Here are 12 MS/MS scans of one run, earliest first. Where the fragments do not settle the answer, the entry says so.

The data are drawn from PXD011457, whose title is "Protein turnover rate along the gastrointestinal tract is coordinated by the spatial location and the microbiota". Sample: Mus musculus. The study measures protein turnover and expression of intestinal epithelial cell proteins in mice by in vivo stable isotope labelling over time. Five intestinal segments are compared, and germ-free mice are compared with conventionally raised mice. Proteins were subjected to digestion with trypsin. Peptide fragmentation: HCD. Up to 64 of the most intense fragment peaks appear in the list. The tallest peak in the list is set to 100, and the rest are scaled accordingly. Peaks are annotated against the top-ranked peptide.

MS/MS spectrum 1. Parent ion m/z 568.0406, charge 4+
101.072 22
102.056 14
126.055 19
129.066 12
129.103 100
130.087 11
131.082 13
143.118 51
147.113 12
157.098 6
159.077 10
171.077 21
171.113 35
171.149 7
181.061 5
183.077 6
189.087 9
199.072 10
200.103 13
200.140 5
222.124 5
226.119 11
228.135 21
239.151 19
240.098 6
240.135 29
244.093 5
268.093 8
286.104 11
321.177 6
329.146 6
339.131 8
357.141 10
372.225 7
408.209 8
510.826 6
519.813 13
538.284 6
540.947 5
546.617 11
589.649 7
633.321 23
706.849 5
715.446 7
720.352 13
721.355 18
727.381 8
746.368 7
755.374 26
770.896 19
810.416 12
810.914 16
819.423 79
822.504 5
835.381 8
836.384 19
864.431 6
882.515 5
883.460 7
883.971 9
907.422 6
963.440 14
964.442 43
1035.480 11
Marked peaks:
147.113 → y1
372.225 → y3
882.515 → y7
519.813 → y8^2
727.381 → y12^2
770.896 → y13^2
819.423 → y14^2
546.617 → y14^3
129.103 → y1-18
130.087 → y1-17
810.416 → y14-18^2
810.914 → y14-17^2
199.072 → b2-18
286.104 → b3-18
357.141 → b4-18
102.056 → a1
189.087 → a2
101.072 → Imm-Q
Call: ESSAQKPSGENDRPERKPQK at M+1 (90%)
Calculated mass: 2267.1254 Da | Matched intensity: 39% | Bonds covered: 7 of 19 | Protein's organism: Mus musculus | Neutral mass: 2268.133 Da (M+1 peak)

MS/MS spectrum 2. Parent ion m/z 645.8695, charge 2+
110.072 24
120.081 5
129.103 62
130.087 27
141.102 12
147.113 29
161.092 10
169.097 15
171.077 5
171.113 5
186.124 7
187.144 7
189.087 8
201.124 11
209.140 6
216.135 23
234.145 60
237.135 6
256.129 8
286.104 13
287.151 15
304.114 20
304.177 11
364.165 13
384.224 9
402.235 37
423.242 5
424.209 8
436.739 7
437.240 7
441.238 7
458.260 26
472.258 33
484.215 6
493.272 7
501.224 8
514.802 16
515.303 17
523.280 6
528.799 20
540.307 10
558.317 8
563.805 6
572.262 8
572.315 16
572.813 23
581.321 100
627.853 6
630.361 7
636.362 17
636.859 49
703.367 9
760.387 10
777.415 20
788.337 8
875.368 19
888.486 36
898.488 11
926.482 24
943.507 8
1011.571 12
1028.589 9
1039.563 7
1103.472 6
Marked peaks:
147.113 → y1
234.145 → y2
436.739 → b8^2
943.507 → b9
472.258 → b9^2
528.799 → b10^2
572.315 → b11^2
129.103 → y1-18
130.087 → y1-17
216.135 → y2-18
423.242 → y9-18^2
558.317 → y11-18^2
926.482 → b9-17
1039.563 → b10-17
563.805 → b11-17^2
636.362 → precursor-18^2
636.859 → precursor-17^2
437.240 → b8^2 iso1
572.813 → b11^2 iso1
Call: RNRAISSSAISK at M+1 (80%); or other (20%)
Neutral mass: 1289.724 Da (M+1 peak)

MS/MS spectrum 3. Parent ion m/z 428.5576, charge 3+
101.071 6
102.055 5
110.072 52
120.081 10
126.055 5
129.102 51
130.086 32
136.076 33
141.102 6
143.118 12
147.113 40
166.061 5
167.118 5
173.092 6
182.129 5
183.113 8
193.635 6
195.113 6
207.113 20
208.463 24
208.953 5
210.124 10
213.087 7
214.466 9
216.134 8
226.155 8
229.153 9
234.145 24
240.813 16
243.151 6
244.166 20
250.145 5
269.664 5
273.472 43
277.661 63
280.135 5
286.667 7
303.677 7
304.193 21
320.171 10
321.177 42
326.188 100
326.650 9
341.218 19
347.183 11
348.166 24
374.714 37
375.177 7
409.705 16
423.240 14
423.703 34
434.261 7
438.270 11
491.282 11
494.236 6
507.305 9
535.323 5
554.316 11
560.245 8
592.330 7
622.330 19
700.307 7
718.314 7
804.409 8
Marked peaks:
147.113 → y1
244.166 → y2
341.218 → y3
438.270 → y4
535.323 → y5
243.151 → b4^2
326.650 → b5^2
375.177 → b6^2
423.703 → b7^2
129.102 → y1-18
130.086 → y1-17
226.155 → y2-18
234.145 → b4-18^2
554.316 → b5-98
277.661 → b5-98^2
326.188 → b6-98^2
374.714 → b7-98^2
423.240 → b8-98^2
167.118 → internal PP-28
173.092 → internal TA
195.113 → internal PP
Call: RRTAS[Phospho]PPPPPK (90%); or RRT[Phospho]ASPPPPPK (5%)
The peaks do not settle the modification site.
Calculated mass: 1282.6547 Da | Precursor error: -2.9 ppm | Matched intensity: 48% | Bonds covered: 7 of 10 | Protein's organism: Mus musculus | Neutral mass: 1282.651 Da

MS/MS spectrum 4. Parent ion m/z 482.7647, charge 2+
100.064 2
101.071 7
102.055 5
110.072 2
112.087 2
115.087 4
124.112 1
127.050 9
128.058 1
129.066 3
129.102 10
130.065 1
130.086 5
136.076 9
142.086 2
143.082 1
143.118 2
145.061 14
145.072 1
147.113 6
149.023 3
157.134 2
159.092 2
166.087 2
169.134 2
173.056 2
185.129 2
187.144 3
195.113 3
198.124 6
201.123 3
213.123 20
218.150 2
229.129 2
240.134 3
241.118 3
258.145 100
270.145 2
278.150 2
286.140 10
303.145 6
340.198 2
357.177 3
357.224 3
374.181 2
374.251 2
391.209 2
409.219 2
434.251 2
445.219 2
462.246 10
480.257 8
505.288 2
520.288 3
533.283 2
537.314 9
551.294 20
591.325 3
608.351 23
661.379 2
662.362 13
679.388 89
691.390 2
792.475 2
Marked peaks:
147.113 → y1
218.150 → y2
374.251 → y3
537.314 → y4
608.351 → y5
679.388 → y6
340.198 → y6^2
792.475 → y7
173.056 → b1
286.140 → b2
357.177 → b3
129.102 → y1-18
130.086 → y1-17
201.123 → y2-17
357.224 → y3-17
520.288 → y4-17
591.325 → y5-17
662.362 → y6-17
145.061 → a1
258.145 → a2
115.087 → internal AA-28
143.082 → internal AA
157.134 → internal IA-28
185.129 → internal IA
391.209 → internal AYR
462.246 → internal AAYR
112.087 → Imm-R-17
136.076 → Imm-Y
Call: [Carbamidomethyl]-DIAAYRAK (85%); or other (15%)
Calculated mass: 963.5138 Da | Precursor error: +1.1 ppm | Matched intensity: 71% | Bonds covered: 7 of 7 | Neutral mass: 963.515 Da

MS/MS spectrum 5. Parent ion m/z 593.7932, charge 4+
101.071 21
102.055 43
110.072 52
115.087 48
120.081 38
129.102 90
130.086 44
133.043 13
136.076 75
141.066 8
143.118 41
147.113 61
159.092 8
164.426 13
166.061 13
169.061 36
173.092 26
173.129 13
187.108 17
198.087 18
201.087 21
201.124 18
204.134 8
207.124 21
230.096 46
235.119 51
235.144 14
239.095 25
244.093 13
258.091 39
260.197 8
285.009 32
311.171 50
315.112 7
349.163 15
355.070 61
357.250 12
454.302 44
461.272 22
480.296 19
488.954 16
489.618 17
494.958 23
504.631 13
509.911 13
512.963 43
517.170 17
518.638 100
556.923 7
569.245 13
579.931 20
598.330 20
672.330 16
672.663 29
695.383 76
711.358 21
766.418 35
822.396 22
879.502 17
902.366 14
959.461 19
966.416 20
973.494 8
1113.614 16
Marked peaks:
147.113 → y1
260.197 → y2
461.272 → y4
598.330 → y5
695.383 → y6
766.418 → y7
879.502 → y8
1113.614 → y10
959.461 → y17^2
672.330 → y18^3
244.093 → b3
129.102 → y1-18
130.086 → y1-17
169.061 → b2-18
102.055 → a1
315.112 → internal PC[Carbamidomethyl]G
349.163 → internal PHN
517.170 → internal PC[Carbamidomethyl]GSD
101.071 → Imm-Q
110.072 → Imm-H
133.043 → Imm-C(cam)
672.663 → y18^3 iso1
Call: EGGLPC[Carbamidomethyl]GSDKEQPHLAPHNSLK at M+1 (99%)
Calculated mass: 2370.1386 Da | Matched intensity: 37% | Bonds covered: 11 of 21 | Protein's organism: Mus musculus | Neutral mass: 2371.144 Da (M+1 peak)

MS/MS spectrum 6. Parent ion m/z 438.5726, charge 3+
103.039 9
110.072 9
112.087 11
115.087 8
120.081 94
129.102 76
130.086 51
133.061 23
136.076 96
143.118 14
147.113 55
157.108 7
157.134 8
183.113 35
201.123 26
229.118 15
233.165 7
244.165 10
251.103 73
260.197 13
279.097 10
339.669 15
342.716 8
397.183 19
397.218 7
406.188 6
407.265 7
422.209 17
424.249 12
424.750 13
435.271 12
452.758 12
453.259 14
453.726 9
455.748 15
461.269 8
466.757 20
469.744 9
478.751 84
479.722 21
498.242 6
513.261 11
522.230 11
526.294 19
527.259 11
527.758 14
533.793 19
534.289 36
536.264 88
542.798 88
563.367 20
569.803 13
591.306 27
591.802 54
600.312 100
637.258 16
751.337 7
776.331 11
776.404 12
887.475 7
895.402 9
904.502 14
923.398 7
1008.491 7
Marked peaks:
147.113 → y1
260.197 → y2
407.265 → y3
563.367 → y4
461.269 → y7^2
542.798 → y8^2
600.312 → y9^2
229.118 → b2
453.726 → b7^2
527.259 → b8^2
129.102 → y1-18
130.086 → y1-17
904.502 → y7-17
452.758 → y7-17^2
533.793 → y8-18^2
534.289 → y8-17^2
591.306 → y9-18^2
591.802 → y9-17^2
201.123 → a2
251.103 → internal YS
279.097 → internal DY
522.230 → internal DYSR
112.087 → Imm-R-17
120.081 → Imm-F
136.076 → Imm-Y
453.259 → y7-17^2 iso1
527.758 → b8^2 iso1
Call: LDYSRDRFLK at M+1 (99%)
Calculated mass: 1311.6935 Da | Matched intensity: 62% | Bonds covered: 7 of 9 | Neutral mass: 1312.696 Da (M+1 peak)

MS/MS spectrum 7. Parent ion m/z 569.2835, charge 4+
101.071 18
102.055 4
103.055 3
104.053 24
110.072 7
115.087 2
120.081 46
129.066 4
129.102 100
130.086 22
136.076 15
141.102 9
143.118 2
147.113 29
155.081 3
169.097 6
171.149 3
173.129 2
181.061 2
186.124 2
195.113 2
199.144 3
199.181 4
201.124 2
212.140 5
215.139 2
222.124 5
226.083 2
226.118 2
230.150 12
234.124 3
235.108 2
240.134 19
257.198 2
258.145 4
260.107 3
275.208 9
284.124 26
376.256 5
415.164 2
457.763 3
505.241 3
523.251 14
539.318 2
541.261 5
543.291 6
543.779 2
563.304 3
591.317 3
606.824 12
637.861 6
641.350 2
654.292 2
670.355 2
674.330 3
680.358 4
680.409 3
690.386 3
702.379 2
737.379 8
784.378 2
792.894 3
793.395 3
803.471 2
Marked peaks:
147.113 → y1
275.208 → y2
376.256 → y3
539.318 → y4
670.355 → y5
606.824 → y10^2
680.358 → y11^2
737.379 → y12^2
258.145 → b2
541.261 → b5
129.102 → y1-18
130.086 → y1-17
257.198 → y2-18
792.894 → y13-17^2
240.134 → b2-18
169.097 → b3-18^2
523.251 → b5-18
654.292 → b6-18
102.055 → a1
230.150 → a2
260.107 → internal MQ
284.124 → internal PAD
415.164 → internal PADM
101.071 → Imm-Q
104.053 → Imm-M
120.081 → Imm-F
136.076 → Imm-Y
793.395 → y13-17^2 iso1
Call: EKPADMQNFGLRTDMYTKK at M+1 (99%)
Calculated mass: 2272.0980 Da | Matched intensity: 78% | Bonds covered: 10 of 18 | Protein's organism: Mus musculus | Neutral mass: 2273.105 Da (M+1 peak)

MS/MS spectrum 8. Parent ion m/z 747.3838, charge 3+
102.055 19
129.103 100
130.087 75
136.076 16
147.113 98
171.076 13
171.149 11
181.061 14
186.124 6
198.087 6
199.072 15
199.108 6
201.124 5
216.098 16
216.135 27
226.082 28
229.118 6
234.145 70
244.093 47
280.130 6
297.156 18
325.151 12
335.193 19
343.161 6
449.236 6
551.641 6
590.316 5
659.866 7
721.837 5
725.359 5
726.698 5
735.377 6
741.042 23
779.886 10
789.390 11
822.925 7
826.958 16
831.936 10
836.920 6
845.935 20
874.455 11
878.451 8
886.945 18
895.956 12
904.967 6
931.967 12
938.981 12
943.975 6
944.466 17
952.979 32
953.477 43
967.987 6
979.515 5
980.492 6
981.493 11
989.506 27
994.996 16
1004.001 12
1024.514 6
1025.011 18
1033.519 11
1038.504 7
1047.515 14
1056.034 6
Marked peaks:
147.113 → y1
234.145 → y2
335.193 → y3
449.236 → y4
826.958 → y15^2
244.093 → b2
343.161 → b3
895.956 → b16^2
952.979 → b17^2
129.103 → y1-18
130.087 → y1-17
216.135 → y2-18
226.082 → b2-18
325.151 → b3-18
779.886 → b14-18^2
836.920 → b15-17^2
886.945 → b16-18^2
943.975 → b17-18^2
944.466 → b17-17^2
994.996 → b18-17^2
1038.504 → b19-17^2
102.055 → a1
216.098 → a2
741.042 → precursor-18^3
201.124 → internal SI
229.118 → internal VE
136.076 → Imm-Y
953.477 → b17^2 iso1
Call: ENVEDGRASIYRSVITNTSK at M+1 (90%)
Calculated mass: 2238.1240 Da | Matched intensity: 68% | Bonds covered: 7 of 19 | Protein's organism: Mus musculus | Neutral mass: 2239.130 Da (M+1 peak)

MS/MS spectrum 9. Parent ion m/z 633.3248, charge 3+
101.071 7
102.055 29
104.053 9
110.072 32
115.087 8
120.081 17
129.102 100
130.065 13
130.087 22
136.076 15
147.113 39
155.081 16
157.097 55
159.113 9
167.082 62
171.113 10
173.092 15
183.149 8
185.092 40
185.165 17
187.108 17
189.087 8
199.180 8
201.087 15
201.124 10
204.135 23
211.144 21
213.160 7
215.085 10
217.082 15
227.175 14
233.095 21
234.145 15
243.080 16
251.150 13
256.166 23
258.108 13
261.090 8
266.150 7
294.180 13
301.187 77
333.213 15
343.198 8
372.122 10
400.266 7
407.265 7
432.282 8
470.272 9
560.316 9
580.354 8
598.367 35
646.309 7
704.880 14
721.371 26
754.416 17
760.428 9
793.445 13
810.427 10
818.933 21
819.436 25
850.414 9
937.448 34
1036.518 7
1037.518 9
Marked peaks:
147.113 → y1
560.316 → y4
760.428 → y6
704.880 → y11^2
754.416 → y12^2
818.933 → y13^2
261.090 → b2
129.102 → y1-18
130.087 → y1-17
810.427 → y13-17^2
243.080 → b2-18
372.122 → b3-18
102.055 → a1
233.095 → a2
101.071 → Imm-Q
104.053 → Imm-M
136.076 → Imm-Y
819.436 → y13^2 iso1
Call: EMEVYRVTESLQREK at M+1 (90%)
Calculated mass: 1895.9411 Da | Matched intensity: 32% | Bonds covered: 6 of 14 | Protein's organism: Mus musculus | Neutral mass: 1896.953 Da (M+1 peak)

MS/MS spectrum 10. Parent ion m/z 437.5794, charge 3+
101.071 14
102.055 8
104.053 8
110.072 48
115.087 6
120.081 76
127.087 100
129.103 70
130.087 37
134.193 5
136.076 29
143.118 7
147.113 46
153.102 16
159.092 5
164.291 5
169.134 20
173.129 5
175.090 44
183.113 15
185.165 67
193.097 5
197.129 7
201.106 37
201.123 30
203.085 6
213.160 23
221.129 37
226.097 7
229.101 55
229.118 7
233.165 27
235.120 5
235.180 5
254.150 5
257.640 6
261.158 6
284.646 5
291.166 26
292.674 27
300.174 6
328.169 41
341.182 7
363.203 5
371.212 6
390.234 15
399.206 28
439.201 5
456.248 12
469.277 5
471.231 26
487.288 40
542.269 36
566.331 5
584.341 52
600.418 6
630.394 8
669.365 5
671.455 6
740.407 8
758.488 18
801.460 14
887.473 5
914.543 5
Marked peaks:
147.113 → y1
291.166 → y3
390.234 → y4
487.288 → y5
584.341 → y6
292.674 → y6^2
229.118 → b2
129.103 → y1-18
130.087 → y1-17
469.277 → y5-18
566.331 → y6-18
439.201 → b4-18
102.055 → a1
201.123 → a2
254.150 → internal PVG
328.169 → internal VPM
341.182 → internal PVGS
399.206 → internal PMVA
104.053 → Imm-M
Call: EVPMVAVPPVGSK at M+1 (99%)
Calculated mass: 1308.7112 Da | Matched intensity: 35% | Bonds covered: 6 of 12 | Protein's organism: Mus musculus | Neutral mass: 1309.716 Da (M+1 peak)

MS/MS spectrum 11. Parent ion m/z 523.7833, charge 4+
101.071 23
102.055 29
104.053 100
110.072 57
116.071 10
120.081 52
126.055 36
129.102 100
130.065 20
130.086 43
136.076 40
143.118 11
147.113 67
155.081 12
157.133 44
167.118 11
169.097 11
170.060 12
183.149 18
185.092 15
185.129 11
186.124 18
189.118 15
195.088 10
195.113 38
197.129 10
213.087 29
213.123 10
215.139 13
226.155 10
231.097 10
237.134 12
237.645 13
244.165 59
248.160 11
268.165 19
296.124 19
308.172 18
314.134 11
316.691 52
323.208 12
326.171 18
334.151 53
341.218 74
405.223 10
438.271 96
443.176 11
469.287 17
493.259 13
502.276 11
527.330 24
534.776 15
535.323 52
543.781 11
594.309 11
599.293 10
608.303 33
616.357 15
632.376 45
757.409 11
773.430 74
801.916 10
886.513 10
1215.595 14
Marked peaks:
147.113 → y1
244.165 → y2
341.218 → y3
438.271 → y4
535.323 → y5
268.165 → y5^2
632.376 → y6
316.691 → y6^2
773.430 → b6
493.259 → b8^2
543.781 → b9^2
1215.595 → b10
608.303 → b10^2
129.102 → y1-18
130.086 → y1-17
226.155 → y2-18
323.208 → y3-18
534.776 → b9-18^2
599.293 → b10-18^2
167.118 → internal PP-28
185.092 → internal DP-28
195.113 → internal PP
213.087 → internal DP
231.097 → internal TE
296.124 → internal PDT-18
314.134 → internal PDT
326.171 → internal PLD
443.176 → internal PDTE
102.055 → Imm-E
104.053 → Imm-M
136.076 → Imm-Y
Call: RKYPLDPDTELMPPPPPK at M+1 (90%)
Calculated mass: 2090.0870 Da | Matched intensity: 64% | Bonds covered: 10 of 17 | Protein's organism: Mus musculus | Neutral mass: 2091.104 Da (M+1 peak)

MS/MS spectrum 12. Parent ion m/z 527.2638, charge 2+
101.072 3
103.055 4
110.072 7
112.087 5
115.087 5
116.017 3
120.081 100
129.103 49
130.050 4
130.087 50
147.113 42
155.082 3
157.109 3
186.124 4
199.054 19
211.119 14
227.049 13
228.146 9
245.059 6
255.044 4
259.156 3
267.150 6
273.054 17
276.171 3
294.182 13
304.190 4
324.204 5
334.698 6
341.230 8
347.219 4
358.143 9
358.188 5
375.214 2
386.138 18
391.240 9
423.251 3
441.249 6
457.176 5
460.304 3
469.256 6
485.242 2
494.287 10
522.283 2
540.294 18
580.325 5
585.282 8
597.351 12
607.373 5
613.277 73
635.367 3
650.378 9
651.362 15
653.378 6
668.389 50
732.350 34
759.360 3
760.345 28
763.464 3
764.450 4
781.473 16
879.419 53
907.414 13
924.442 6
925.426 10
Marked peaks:
147.113 → y1
294.182 → y2
441.249 → y3
597.351 → y4
668.389 → y5
334.698 → y5^2
781.473 → y6
391.240 → y6^2
273.054 → b2
386.138 → b3
457.176 → b4
613.277 → b5
760.345 → b6
907.414 → b7
129.103 → y1-18
130.087 → y1-17
276.171 → y2-18
580.325 → y4-17
651.362 → y5-17
764.450 → y6-17
255.044 → b2-18
116.017 → a1
245.059 → a2
358.143 → a3
585.282 → a5
732.350 → a6
879.419 → a7
228.146 → internal AR
341.230 → internal IAR
375.214 → internal ARF
522.283 → internal ARFF
112.087 → Imm-R-17
120.081 → Imm-F
Call: C[Pyro-carbamidomethyl]EIARFFK (75%); or other (25%)
Neutral mass: 1052.513 Da